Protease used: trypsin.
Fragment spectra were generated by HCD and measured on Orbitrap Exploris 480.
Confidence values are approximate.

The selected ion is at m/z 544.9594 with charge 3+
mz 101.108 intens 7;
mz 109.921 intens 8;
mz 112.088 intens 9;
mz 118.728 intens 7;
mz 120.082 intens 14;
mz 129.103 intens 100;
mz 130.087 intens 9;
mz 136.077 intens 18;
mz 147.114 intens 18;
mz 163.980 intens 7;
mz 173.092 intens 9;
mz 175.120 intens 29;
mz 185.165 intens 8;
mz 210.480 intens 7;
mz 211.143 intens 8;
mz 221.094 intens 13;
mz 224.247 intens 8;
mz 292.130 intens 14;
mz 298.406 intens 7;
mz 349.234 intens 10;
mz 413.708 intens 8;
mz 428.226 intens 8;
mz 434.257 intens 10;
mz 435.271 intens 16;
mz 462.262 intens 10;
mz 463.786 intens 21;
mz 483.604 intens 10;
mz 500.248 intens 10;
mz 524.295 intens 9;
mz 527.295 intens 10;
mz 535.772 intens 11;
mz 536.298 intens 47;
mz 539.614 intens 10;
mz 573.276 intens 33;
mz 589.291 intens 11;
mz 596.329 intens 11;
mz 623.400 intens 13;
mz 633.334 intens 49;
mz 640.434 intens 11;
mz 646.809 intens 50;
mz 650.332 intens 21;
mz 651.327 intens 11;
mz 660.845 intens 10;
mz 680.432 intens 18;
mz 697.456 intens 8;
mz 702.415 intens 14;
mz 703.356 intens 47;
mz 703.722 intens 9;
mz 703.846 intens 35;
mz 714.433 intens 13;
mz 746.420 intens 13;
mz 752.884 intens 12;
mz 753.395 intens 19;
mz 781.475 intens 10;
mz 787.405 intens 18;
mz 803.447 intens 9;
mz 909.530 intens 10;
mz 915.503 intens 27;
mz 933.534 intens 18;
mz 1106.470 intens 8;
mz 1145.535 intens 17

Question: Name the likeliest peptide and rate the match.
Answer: KVIFGAETHTDKMR
Confidence: confident

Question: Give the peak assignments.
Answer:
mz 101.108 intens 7 a1;
mz 109.921 intens 8 none;
mz 112.088 intens 9 R-NH3 immonium;
mz 118.728 intens 7 none;
mz 120.082 intens 14 F immonium;
mz 129.103 intens 100 none;
mz 130.087 intens 9 none;
mz 136.077 intens 18 none;
mz 147.114 intens 18 none;
mz 163.980 intens 7 none;
mz 173.092 intens 9 none;
mz 175.120 intens 29 y1;
mz 185.165 intens 8 none;
mz 210.480 intens 7 none;
mz 211.143 intens 8 b2-NH3;
mz 221.094 intens 13 none;
mz 224.247 intens 8 none;
mz 292.130 intens 14 none;
mz 298.406 intens 7 none;
mz 349.234 intens 10 none;
mz 413.708 intens 8 none;
mz 428.226 intens 8 none;
mz 434.257 intens 10 y3;
mz 435.271 intens 16 none;
mz 462.262 intens 10 none;
mz 463.786 intens 21 none;
mz 483.604 intens 10 none;
mz 500.248 intens 10 none;
mz 524.295 intens 9 none;
mz 527.295 intens 10 none;
mz 535.772 intens 11 none;
mz 536.298 intens 47 none;
mz 539.614 intens 10 none;
mz 573.276 intens 33 y10++;
mz 589.291 intens 11 none;
mz 596.329 intens 11 none;
mz 623.400 intens 13 none;
mz 633.334 intens 49 none;
mz 640.434 intens 11 none;
mz 646.809 intens 50 y11++;
mz 650.332 intens 21 y5;
mz 651.327 intens 11 none;
mz 660.845 intens 10 none;
mz 680.432 intens 18 none;
mz 697.456 intens 8 none;
mz 702.415 intens 14 none;
mz 703.356 intens 47 y12++;
mz 703.722 intens 9 none;
mz 703.846 intens 35 none;
mz 714.433 intens 13 none;
mz 746.420 intens 13 none;
mz 752.884 intens 12 y13++;
mz 753.395 intens 19 none;
mz 781.475 intens 10 none;
mz 787.405 intens 18 none;
mz 803.447 intens 9 none;
mz 909.530 intens 10 none;
mz 915.503 intens 27 none;
mz 933.534 intens 18 none;
mz 1106.470 intens 8 none;
mz 1145.535 intens 17 y10

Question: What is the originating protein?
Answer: Phenylacetate-coenzyme A ligase (C3Y92_17860, A0A4P6HP09, Solidesulfovibrio carbinolicus), residues 205 to 218.